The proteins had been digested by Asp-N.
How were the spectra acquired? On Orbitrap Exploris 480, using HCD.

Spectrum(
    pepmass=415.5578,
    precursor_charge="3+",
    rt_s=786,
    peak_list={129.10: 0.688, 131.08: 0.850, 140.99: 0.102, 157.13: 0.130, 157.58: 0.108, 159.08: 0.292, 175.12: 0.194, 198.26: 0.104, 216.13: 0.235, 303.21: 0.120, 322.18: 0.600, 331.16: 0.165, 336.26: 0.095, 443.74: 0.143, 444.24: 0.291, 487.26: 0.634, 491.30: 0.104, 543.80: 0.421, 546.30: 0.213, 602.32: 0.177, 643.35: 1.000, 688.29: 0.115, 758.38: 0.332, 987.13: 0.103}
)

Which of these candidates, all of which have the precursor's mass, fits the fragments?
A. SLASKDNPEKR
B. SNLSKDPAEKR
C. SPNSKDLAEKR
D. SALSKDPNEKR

D (SALSKDPNEKR). Compare the matched b and y ions: 8 for A, 2 for B, 2 for C and 11 for D.

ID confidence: confident
Marked peaks:
  175.12 y1+
  303.21 y2+
  546.30 y4+
  643.35 y5+
  322.18 y5++
  758.38 y6+
  443.74 y7++
  487.26 y8++
  543.80 y9++
  159.08 b2+
  602.32 b6+
  131.08 a2+
  216.13 int. SK
  331.16 int. SKD
  444.24 int. LSKD